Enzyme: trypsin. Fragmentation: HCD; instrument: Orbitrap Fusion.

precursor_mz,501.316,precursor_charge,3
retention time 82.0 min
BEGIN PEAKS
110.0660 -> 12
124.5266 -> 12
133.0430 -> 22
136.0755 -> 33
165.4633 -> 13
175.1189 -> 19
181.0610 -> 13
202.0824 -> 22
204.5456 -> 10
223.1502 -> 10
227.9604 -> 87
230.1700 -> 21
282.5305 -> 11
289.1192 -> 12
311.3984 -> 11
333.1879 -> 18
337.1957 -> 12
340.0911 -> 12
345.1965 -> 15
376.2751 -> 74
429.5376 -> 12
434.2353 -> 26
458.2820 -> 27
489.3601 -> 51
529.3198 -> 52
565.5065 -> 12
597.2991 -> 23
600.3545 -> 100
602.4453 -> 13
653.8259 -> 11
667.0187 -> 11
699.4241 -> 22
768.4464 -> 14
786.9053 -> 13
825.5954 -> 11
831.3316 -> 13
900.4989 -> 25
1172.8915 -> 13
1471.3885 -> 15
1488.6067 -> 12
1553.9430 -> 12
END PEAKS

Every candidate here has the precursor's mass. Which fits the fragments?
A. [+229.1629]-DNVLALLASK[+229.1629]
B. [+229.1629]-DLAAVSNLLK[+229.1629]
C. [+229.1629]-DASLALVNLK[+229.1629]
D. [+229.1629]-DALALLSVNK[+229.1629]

Candidate B, [+229.1629]-DLAAVSNLLK[+229.1629]. A count of matched b and y ions gives 2 for A, 9 for B, 3 for C and 4 for D.

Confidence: high, 99%
Fragment ions: internal SN at 202.08, tag ion at 230.17, b1 at 345.20, y1 at 376.28, b2 at 458.28, y2 at 489.36, b3 at 529.32, b4 at 600.35, y3 at 602.45, b5 at 699.42, b6-H2O at 768.45, b7 at 900.50